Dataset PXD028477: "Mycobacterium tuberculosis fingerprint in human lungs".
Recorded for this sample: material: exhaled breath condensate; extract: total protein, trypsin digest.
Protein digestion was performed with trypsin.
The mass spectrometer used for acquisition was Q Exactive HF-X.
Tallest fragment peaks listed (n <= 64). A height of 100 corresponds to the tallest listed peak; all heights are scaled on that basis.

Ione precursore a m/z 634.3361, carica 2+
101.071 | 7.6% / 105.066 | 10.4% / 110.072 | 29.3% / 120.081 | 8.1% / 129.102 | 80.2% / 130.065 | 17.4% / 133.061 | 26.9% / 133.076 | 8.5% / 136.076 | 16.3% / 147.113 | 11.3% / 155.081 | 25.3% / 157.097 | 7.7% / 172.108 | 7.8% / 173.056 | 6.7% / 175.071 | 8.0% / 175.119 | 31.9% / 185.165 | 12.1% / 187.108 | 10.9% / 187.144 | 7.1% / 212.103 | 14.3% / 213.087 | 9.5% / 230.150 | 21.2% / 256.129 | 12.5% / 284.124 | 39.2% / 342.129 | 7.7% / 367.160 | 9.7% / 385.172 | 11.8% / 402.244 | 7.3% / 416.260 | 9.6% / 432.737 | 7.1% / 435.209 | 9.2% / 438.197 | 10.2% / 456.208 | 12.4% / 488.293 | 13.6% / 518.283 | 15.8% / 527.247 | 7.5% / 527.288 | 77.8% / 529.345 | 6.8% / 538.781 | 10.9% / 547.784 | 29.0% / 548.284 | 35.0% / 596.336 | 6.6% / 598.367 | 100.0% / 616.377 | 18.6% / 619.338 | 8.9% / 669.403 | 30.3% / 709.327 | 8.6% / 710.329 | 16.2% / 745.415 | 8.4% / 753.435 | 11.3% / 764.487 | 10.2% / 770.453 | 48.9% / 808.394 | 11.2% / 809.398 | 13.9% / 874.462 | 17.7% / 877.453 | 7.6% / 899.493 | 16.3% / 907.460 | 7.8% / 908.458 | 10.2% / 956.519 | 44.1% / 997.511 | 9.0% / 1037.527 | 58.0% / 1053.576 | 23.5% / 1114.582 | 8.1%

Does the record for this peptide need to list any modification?
None.

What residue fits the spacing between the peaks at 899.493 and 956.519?
Gap of 57.026 observed, consistent with residue mass 57.021 for glycine (G).

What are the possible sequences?
VDPGETAPVGAVR, 99%

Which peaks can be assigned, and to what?
175.119 y1; 402.244 y4; 598.367 y6; 669.403 y7; 770.453 y8; 899.493 y9; 956.519 y10; 1053.576 y11; 527.288 y11²⁺; 518.283 y11-H2O²⁺; 187.108 a2; 284.124 internal PGE; 385.172 internal PGET; 456.208 internal PGETA

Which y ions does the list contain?
y1, y4, y6, y7, y8, y9, y10 and y11.